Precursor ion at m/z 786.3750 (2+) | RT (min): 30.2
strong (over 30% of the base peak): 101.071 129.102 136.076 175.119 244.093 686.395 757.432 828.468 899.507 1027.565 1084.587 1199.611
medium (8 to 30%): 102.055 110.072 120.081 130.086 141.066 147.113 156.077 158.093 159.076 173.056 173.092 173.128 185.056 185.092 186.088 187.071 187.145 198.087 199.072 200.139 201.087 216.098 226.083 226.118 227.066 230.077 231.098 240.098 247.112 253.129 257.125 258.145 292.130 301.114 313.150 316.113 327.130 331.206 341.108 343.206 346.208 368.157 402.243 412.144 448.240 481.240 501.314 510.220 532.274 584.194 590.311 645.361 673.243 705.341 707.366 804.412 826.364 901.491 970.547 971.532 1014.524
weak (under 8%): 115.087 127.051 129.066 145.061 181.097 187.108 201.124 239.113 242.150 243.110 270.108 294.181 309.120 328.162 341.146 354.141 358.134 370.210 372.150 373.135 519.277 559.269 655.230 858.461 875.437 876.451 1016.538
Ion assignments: 101.071 is immonium Q; 102.055 is immonium E; 129.066 is internal GA; 145.061 is a2; 158.093 is y1-NH3; 159.076 is internal DA-CO; 173.056 is b2; 173.092 is internal AE-CO; 175.119 is y1; 186.088 is internal GQ; 187.071 is internal DA; 201.087 is internal AE; 216.098 is a3; 226.083 is b3-H2O; 230.077 is internal DGG; 244.093 is b3; 257.125 is internal AGQ; 301.114 is internal DGGA; 316.113 is internal DAE; 328.162 is internal AAGQ; 331.206 is y3; 373.135 is b4; 402.243 is y4; 501.314 is y5; 584.194 is b7-H2O; 655.230 is b8-H2O; 673.243 is b8; 686.395 is y7; 757.432 is y8; 828.468 is y9; 899.507 is y10; 970.547 is y11; 1027.565 is y12; 1084.587 is y13; 1199.611 is y14
Best hit: GDAEDGGAAAAGQVAGVR
Estimated confidence: almost certain
Modifications: none
Mass error: +1.2 ppm
Cleavages seen: 14 of 17
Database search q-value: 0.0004
Precursor neutral mass: 1570.735 Da
Residues whose order the peaks leave open: G1-D2, G12-Q13, G16-V17

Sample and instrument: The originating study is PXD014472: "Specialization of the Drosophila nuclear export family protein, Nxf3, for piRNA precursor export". organism=Drosophila melanogaster. Recorded for this sample: strain: w1118; material: ovary; genotype: wild type (control); time: 3-5 days old; treatment: Nxf3 immunoprecipitation; extract: anti-Nxf3 immunoprecipitate, on-bead trypsin digest. The protease used was trypsin. Mass spectrometer Q Exactive HF, fragmentation HCD.